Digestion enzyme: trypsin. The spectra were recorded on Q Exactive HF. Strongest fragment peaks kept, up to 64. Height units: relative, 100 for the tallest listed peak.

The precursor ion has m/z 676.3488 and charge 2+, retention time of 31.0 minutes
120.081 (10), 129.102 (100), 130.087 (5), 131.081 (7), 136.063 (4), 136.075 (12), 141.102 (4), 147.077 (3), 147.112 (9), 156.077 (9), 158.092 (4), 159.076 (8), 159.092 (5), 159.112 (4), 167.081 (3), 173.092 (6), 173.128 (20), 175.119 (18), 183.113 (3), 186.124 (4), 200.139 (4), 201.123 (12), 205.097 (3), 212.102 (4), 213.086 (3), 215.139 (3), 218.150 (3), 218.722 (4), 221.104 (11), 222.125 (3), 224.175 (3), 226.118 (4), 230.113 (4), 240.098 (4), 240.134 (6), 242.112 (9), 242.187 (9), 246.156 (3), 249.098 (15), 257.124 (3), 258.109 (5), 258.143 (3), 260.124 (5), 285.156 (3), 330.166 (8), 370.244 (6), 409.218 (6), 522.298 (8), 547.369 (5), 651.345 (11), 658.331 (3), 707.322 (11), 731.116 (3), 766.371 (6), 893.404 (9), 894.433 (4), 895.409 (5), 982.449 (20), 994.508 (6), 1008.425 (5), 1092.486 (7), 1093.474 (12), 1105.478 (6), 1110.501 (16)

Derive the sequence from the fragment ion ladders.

Precursor: m/z 676.3488; charge: 2+; neutral mass: 1350.683 Da.

y ladder as read from the C-terminus, with water plus a proton (19.018) as the base:
y1 175.119: +156.101 = R
y2 246.156: +71.037 = A
y3 409.218: +163.062 = Y
y4 522.298: +113.080 = L/I
y5 651.345: +129.047 = E
y6 766.371: +115.026 = D
y7 895.409: +129.038 = E
y8 982.449: +87.040 = S
y9 1110.501: +128.052 = Q
How far from the last y ion to MH+? 241.19 = maybe K + L/I; order not shown

b ladder (N-terminus first), start = proton (1.007):
b2 242.187: +241.180 = maybe K + L/I; order not shown
b3 370.244: +128.057 = Q

From these steps alone: <gap 241.180>QSEDELYAR. Read L as L or I.

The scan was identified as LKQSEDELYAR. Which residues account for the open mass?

241.180 Da is LK, whose residues add up to 241.179.
Its calculated mass is 1350.678 Da, and the precursor gives 1350.683.

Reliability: 99%
Fragment matches: 136.075 imm. Y, 158.092 y1-NH3, 175.119 y1, 224.175 b2-H2O, 242.187 b2, 246.156 y2, 370.244 b3, 409.218 y3, 522.298 y4, 651.345 y5, 766.371 y6, 895.409 y7, 982.449 y8, 1092.486 y9-H2O, 1093.474 y9-NH3, 1110.501 y9